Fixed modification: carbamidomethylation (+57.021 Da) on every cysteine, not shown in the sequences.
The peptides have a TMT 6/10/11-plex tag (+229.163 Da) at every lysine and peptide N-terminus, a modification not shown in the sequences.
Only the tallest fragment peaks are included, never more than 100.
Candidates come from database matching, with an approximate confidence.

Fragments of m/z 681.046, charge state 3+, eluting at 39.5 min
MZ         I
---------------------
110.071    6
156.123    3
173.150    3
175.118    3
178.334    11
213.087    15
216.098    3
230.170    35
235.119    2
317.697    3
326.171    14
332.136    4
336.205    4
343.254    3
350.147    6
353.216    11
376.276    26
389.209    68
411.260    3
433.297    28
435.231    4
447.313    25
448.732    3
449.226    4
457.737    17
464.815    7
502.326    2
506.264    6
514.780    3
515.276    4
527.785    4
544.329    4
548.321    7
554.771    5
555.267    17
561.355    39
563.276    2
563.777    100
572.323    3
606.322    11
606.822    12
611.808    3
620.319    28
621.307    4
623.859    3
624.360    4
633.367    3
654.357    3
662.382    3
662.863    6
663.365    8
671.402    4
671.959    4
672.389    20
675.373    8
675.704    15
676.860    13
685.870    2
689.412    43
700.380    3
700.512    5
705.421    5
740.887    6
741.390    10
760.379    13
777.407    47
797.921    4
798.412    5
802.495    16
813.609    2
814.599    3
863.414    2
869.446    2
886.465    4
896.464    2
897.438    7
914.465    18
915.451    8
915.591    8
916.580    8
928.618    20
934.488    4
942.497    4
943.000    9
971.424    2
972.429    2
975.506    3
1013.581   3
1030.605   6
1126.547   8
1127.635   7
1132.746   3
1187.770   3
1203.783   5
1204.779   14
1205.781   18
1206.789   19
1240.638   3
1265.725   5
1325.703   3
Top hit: FREDHPDLIQNAK (0.99)
Modified residues: only the fixed ones
Monoisotopic mass: 2040.1158 Da
Bond coverage: 10 of 12
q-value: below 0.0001
Residues the ladder does not order: F1-E3
Interpreted peaks:
110.07	immonium H
213.09	internal PD
230.17	intact tag
235.12	internal HP
326.17	internal PDL
350.15	internal DHP
376.28	y1
389.21	b4(2+)
447.31	y2
448.73	b5-H2O(2+)
449.23	b5-NH3(2+)
457.74	b5(2+)
506.26	b6(2+)
544.33	y3-NH3
554.77	b7-H2O(2+)
555.27	b7-NH3(2+)
561.36	y3
563.78	b7(2+)
611.81	b8-NH3(2+)
620.32	b8(2+)
623.86	y9-H2O(2+)
624.36	y9-H2O(2+) iso1
662.38	b3
671.40	y4-H2O
672.39	y4-NH3
675.37	parent-NH3(3+)
675.70	parent-NH3(3+) iso1
676.86	b9(2+)
689.41	y4
740.89	b10(2+)
741.39	b10(2+) iso1
760.38	b4-NH3
777.41	b4
797.92	b11(2+)
802.50	y5
896.46	b5-H2O
897.44	b5-NH3
914.47	b5
915.59	y6
1013.58	y7-NH3
1030.61	y7
1126.55	b7

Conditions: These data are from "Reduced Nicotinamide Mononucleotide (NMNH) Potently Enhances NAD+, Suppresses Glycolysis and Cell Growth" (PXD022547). The sample comes from Homo sapiens. Conditions of this sample: material: cultured cells. Proteins were subjected to digestion with trypsin. Setup: Orbitrap Fusion Lumos, HCD.